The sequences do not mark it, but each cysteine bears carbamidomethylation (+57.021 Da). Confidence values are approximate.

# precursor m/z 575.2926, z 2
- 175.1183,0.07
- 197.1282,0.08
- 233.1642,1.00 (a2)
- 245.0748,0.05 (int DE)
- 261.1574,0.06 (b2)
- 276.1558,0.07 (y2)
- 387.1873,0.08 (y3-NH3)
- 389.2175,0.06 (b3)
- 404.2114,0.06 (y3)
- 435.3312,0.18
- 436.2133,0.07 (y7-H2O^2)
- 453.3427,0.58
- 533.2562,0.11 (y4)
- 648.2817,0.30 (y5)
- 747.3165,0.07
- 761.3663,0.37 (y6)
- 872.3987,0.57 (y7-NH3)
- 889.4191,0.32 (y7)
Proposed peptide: FIQLDEQEK
Chance of being right: 0.99
Mods: none; Monoisotopic mass: 1148.5714 Da; Matched intensity: 76%; Backbone bonds with an ion: 6 of 8; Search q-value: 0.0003; Observed mass: 1148.571 Da

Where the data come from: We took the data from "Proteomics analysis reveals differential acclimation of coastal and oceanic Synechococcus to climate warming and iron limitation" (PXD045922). Sample conditions: organism: Synechococcus sp; material: cells; medium: Aquil synthetic seawater. The proteins were cleaved with trypsin. Note that the instrument was Q Exactive.